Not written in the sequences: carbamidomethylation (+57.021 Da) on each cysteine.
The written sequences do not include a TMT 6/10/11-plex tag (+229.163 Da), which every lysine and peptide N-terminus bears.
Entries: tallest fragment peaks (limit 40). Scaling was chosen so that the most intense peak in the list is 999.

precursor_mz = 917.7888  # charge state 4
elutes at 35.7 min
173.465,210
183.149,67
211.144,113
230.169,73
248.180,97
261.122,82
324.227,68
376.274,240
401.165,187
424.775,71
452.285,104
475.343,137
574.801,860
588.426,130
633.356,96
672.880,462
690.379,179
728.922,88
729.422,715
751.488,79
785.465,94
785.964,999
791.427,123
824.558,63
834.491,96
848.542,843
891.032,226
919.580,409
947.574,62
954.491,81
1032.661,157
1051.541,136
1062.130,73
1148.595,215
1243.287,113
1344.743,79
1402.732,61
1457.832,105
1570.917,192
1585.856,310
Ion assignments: y1 376.274, y2 475.343, y3 588.426, y4 751.488, y5 848.542, y5++ 424.775, y6 919.580, y7 1032.661, b7 1344.743, b7++ 672.880, b8 1457.832, b8++ 729.422, b9 1570.917, b9++ 785.964, b10++ 834.491, b11++ 891.032, b12++ 947.574, b14++ 1062.130, int(IP-CO) 183.149, int(IP) 211.144, int(PY) 261.122, int(IIP) 324.227, int(PTSD) 401.165, int(PIIQ) 452.285, whole tag 230.169
Peptide call: KEWAELEIIPIIQTPTSDLIAPYLVK
Reliability: 99%
Runners-up: none found
Formula: C165[13C]12H286N33[15N]3O46
Precursor mass error: -5.4 ppm
Share of listed intensity explained: 68%
Bond coverage: 14 of 25
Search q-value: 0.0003
Protein match: leucine--tRNA ligase (CTHT_0015400, G0S1Z5)
Location: 453-478
Protein's organism: Chaetomium thermophilum

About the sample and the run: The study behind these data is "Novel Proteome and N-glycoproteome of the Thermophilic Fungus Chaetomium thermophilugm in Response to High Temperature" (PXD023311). organism=Thermochaetoides thermophila. Proteolysis was carried out with trypsin. Data were collected with HCD fragmentation on Q Exactive Plus.